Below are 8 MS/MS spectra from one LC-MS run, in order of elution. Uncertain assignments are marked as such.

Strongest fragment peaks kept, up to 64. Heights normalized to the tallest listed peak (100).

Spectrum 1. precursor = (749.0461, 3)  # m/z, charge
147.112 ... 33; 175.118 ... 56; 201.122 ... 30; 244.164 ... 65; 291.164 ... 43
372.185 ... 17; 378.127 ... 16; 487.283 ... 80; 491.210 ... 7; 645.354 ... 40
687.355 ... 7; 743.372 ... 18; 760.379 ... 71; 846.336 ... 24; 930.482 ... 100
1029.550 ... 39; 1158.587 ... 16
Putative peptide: AN[Deamidated]GKDETEKIEVGLDGTPVSGK [probable]
Modified residues: deamidation on N2; Theoretical neutral mass: 2244.1121 Da; Precursor mass error: +1.9 ppm; Share of listed intensity explained: 73%; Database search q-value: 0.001
Peak labels: 930.482 y10+, 487.283 y5+, 760.379 y8+, 291.164 y3+, 645.354 y7+, 1029.550 y11+, 147.112 y1+, 846.336 b8+, 743.372 b14++, 372.185 b4+, 1158.587 y12+

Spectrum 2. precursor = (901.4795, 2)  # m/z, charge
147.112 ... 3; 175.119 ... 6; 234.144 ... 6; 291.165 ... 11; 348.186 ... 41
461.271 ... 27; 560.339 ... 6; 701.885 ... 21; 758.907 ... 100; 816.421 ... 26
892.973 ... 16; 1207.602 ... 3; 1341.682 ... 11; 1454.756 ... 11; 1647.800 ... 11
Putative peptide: AVN[Deamidated]NPERPYTVVLGGSK [uncertain]; or AVNDPERPYTVVLGGSK [uncertain]
Peak labels, taking the likeliest candidate: 758.907 y14++, 348.186 y4+, 461.271 y5+, 816.421 y15++, 701.885 y13++, 291.165 y3+, 1341.682 b12+, 1454.756 b13+, 234.144 y2+, 560.339 y6+, 147.112 y1+

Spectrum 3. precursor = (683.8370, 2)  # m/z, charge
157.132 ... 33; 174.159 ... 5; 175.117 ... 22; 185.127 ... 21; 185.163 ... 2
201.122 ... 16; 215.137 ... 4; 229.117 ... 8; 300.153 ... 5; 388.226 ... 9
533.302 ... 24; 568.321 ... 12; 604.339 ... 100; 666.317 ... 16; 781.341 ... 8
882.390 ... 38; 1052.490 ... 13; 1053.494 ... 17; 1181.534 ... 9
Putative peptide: ALEGITDYDVNR as its M+1 isotope [secure]
Modified residues: none; Theoretical neutral mass: 1364.6572 Da; Share of listed intensity explained: 54%; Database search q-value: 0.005
Peak labels: 882.390 y7+, 157.132 a2+, 175.117 y1+, 185.127 b2+, 1053.494 y9+ 13C, 666.317 y5+, 1052.490 y9+, 388.226 y3+, 1181.534 y10+, 781.341 y6+, 300.153 LEG internal, 215.137 IT internal

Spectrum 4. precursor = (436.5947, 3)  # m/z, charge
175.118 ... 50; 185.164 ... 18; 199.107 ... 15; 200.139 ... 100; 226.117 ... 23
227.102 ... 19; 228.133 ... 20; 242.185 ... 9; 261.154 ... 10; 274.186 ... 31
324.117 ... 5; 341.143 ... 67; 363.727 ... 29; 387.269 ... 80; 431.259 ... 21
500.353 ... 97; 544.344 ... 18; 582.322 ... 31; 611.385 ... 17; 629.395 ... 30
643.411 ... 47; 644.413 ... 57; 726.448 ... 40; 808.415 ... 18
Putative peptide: KLPQDPELLVR [secure]
Modified residues: none; Theoretical neutral mass: 1306.7609 Da; Precursor mass error: +1.1 ppm; Share of listed intensity explained: 65%
Peak labels: 500.353 y4+, 387.269 y3+, 341.143 PQD internal, 175.118 y1+, 726.448 y6+, 582.322 b5+, 274.186 y2+, 629.395 y5+, 363.727 y6++, 226.117 PQ internal, 227.102 PE internal, 808.415 b7+, 611.385 y5-H2O+, 199.107 PE-CO internal, 242.185 b2+

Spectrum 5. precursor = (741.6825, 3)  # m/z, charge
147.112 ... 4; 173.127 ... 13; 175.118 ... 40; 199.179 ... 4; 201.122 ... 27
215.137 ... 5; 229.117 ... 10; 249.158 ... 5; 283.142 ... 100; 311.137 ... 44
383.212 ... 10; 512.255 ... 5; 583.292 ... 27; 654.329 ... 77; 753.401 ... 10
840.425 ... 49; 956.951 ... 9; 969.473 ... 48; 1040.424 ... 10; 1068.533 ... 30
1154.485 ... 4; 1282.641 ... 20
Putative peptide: FYAGC[Carbamidomethyl]QNVDVVESVAAEHAR as its M+1 isotope [probable]
Modified residues: carbamidomethylation on C5; Theoretical neutral mass: 2221.0222 Da; Share of listed intensity explained: 91%; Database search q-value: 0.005
Peak labels: 283.142 a2+, 654.329 y6+, 840.425 y8+, 969.473 y9+, 311.137 b2+, 175.118 y1+, 1068.533 y10+, 201.122 VE-CO internal, 583.292 y5+, 1282.641 y12+, 229.117 VE internal, 383.212 y3+, 753.401 y7+, 512.255 y4+, 1154.485 b10+

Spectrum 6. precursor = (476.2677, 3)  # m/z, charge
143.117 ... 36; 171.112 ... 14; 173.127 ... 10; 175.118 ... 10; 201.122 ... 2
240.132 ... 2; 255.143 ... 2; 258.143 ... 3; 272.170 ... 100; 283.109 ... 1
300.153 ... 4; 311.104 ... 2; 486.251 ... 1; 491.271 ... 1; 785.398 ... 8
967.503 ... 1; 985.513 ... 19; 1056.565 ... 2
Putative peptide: AVSIGELLEKN[Deamidated]PR [favoured]
Peak labels: 272.170 y2+, 143.117 a2+, 171.112 b2+, 173.127 SI-CO internal, 175.118 y1+, 300.153 IGE internal, 258.143 b3+, 201.122 SI internal, 240.132 b3-H2O+, 255.143 y2-NH3+, 1056.565 y9+, 486.251 LEKN[Deamidated] internal, 491.271 y8-H2O++

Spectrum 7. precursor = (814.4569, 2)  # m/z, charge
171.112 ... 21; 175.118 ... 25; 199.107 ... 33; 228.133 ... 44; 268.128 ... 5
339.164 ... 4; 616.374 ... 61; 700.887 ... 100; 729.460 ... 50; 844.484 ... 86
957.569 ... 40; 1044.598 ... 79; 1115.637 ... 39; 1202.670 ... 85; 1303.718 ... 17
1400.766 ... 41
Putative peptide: LNPTSASIDIGTLAVR [secure]
Modified residues: none; Theoretical neutral mass: 1626.8941 Da; Precursor mass error: +3.2 ppm; Share of listed intensity explained: 99%
Peak labels: 700.887 y14++, 844.484 y8+, 1202.670 y12+, 1044.598 y10+, 616.374 y6+, 729.460 y7+, 228.133 b2+, 1400.766 y14+, 957.569 y9+, 1115.637 y11+, 199.107 PT internal, 175.118 y1+, 171.112 IG internal, 1303.718 y13+

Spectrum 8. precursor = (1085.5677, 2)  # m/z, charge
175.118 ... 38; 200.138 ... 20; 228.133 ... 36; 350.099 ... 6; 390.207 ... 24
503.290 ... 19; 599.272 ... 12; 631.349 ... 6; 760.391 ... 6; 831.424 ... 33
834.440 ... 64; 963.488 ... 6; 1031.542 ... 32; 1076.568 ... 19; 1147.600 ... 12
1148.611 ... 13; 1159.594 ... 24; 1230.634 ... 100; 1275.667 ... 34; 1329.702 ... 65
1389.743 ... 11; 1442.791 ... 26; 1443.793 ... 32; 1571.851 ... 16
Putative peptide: NIDANAQLVAQSIAEQLTNR as its M+1 isotope [probable]
Modified residues: none; Theoretical neutral mass: 2168.1186 Da; Share of listed intensity explained: 72%; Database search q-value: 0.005
Peak labels: 1230.634 y11+, 1329.702 y12+, 175.118 y1+, 228.133 b2+, 831.424 y7+, 1031.542 y9+, 1443.793 y13+ 13C, 1442.791 y13+, 390.207 y3+, 1159.594 y10+, 200.138 a2+, 503.290 y4+, 599.272 b6+, 631.349 y5+, 760.391 y6+

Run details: Conditions of this sample: organism: Homo sapiens; material: dental calculus (archaeological); extract: SP3 protein extraction, trypsin digest. Enzyme used for proteolysis: trypsin. MS used: Q Exactive.